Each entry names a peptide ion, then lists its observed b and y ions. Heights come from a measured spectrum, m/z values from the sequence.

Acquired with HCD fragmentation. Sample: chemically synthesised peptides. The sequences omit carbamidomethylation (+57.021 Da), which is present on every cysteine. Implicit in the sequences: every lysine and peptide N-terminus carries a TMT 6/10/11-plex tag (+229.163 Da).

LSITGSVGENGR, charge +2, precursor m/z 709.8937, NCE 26
175.119,12 y1;232.140,3 y2;343.254,81 b1;346.183,52 y3;430.286,36 b2;532.247,11 y5;
543.370,36 b3;631.316,6 y6;644.418,26 b4;718.348,8 y7;775.369,27 y8;788.472,16 b6;
876.417,54 y9;887.540,25 b7;944.561,8 b8;989.501,23 y10;1073.604,50 b9;1076.533,100 y11;
1244.668,12 b11

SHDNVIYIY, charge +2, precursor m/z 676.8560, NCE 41
182.081,2 y1;295.165,2 y2;317.202,2 b1;342.169,100 b4^2+;391.703,27 b5^2+;454.261,5 b2;
569.288,16 b3;683.331,33 b4;782.399,24 b5;895.484,8 b6;1058.547,1 b7

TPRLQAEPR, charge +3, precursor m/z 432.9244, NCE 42
175.119,51 y1;272.172,100 y2;292.690,7 b3^2+;331.218,36 b1;349.232,2 b4^2+;401.214,2 y3;
413.261,13 b5^2+;448.779,10 b6^2+;472.251,10 y4;483.778,4 y8^2+;513.301,10 b7^2+;561.827,2 b8^2+;
600.310,9 y5;713.394,8 y6

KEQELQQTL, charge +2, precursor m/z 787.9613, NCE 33
132.102,6 y1;233.150,11 y2;361.208,6 y3;487.290,34 b4^2+;489.267,2 y4;543.832,33 b5^2+;
587.428,6 b1;607.861,79 b6^2+;671.890,100 b7^2+;716.471,4 b2;722.414,42 b8^2+;844.529,4 b3;
973.572,12 b4;1086.656,12 b5;1214.714,13 b6;1342.773,2 b7

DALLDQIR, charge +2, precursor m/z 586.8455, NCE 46
175.119,100 y1;288.203,12 y2;345.197,57 b1;529.318,95 b3;531.289,7 y4;642.402,26 b4;
644.373,11 y5;757.429,63 b5;828.494,32 y7;885.488,6 b6

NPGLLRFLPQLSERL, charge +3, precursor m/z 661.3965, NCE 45
132.102,4 y1;288.203,25 y2;344.213,100 b1;417.246,4 y3;421.740,3 y7^2+;440.782,28 b6^2+;
498.287,52 b3;504.278,17 y4;514.316,19 b7^2+;570.858,35 b8^2+;611.371,73 b4;617.362,12 y5;
619.385,4 b9^2+;629.867,3 y10^2+;683.414,32 b10^2+;686.409,6 y11^2+;724.456,19 b5;739.956,3 b11^2+;
745.420,8 y6;783.472,3 b12^2+;819.988,6 y14^2+;842.473,67 y7;847.993,5 b13^2+;955.557,13 y8;
1102.625,12 y9

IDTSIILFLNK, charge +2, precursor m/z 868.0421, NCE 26
343.254,60 b1;376.276,54 y1;458.281,100 b2;490.319,53 y2;559.329,28 b3;603.403,52 y3;
646.361,29 b4;750.471,59 y4;759.445,41 b5;863.555,64 y5;872.529,73 b6;976.639,70 y6;
985.613,57 b7;1132.682,47 b8;1176.755,30 y8;1245.766,34 b9;1277.803,80 y9;1392.830,37 y10

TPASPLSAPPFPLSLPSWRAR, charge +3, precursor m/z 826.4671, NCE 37
175.119,15 y1;246.156,5 y2;331.218,51 b1;386.714,8 y6^2+;402.257,2 y3;428.271,1 b2;
443.256,3 y7^2+;486.772,2 y8^2+;499.308,22 b3;543.314,2 y9^2+;586.340,100 b4;588.336,4 y4;
591.841,29 y10^2+;665.375,6 y11^2+;675.369,2 y5;683.393,2 b5;713.901,14 y12^2+;762.428,44 y13^2+;
772.421,21 y6;796.477,20 b6;797.946,4 y14^2+;841.462,4 y15^2+;883.509,42 b7;885.505,6 y7;
898.004,1 y16^2+;946.531,7 y17^2+;954.546,46 b8;972.537,10 y8;990.047,3 y18^2+;1051.599,2 b9;
1074.092,17 y20^2+;1085.621,6 y9;1152.141,1 b20^2+;1182.674,31 y10;1295.720,3 b11;1329.743,7 y11;
1392.772,1 b12;1426.795,15 y12;1505.857,2 b13;1523.848,11 y13;1594.885,1 y14;1681.917,1 y15

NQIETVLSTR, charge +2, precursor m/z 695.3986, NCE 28
175.119,100 y1;344.213,100 b1;472.272,100 b2;585.356,50 b3;676.399,50 y6;714.398,100 b4;
914.514,50 b6

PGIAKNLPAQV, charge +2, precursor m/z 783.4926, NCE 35
246.145,9 y2;317.182,4 y3;384.244,11 b2;414.235,21 y4;463.315,10 b5^2+;497.328,17 b3;
520.337,65 b6^2+;527.319,3 y5;568.366,10 b4;576.879,100 b7^2+;625.405,11 b8^2+;660.924,37 b9^2+;
724.953,36 b10^2+;925.624,4 b5;998.620,9 y7;1039.666,14 b6;1069.657,6 y8;1152.750,11 b7;
1182.741,2 y9;1239.762,2 y10

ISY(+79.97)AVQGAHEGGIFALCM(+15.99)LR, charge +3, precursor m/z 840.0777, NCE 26
175.119,15 y1;343.254,24 b1;595.269,12 y4;618.802,79 b9^2+;683.324,100 b10^2+;710.347,61 y12^2+;
711.834,35 b11^2+;740.345,33 b12^2+;774.377,26 y14^2+;779.390,20 y6;796.887,74 b13^2+;838.406,9 y15^2+;
843.422,22 b5;870.421,35 b14^2+;905.940,24 b15^2+;926.459,30 y7;962.482,18 b16^2+;971.480,21 b6;
1028.502,13 b7;1096.564,13 y9;1099.539,39 b8;1153.586,43 y10;1282.628,30 y11

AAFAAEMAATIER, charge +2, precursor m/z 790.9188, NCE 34
175.119,7 y1;301.207,7 b1;372.244,6 b2;519.313,5 b3;590.350,4 b4;660.367,1 y6;
661.387,3 b5;790.430,12 b6;791.408,100 y7;920.451,2 y8;921.470,3 b7;991.488,3 y9;
992.507,3 b8;1062.525,4 y10;1063.544,3 b9;1164.592,1 b10;1209.593,3 y11;1280.630,4 y12;
1406.719,1 b12

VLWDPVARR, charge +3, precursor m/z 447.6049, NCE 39
175.119,22 y1;201.632,1 y3^2+;251.166,2 y4^2+;299.693,100 y5^2+;329.239,21 b1;402.257,7 y3;
442.323,12 b2;501.326,4 y4;598.378,2 y5;628.402,2 b3;743.429,11 b4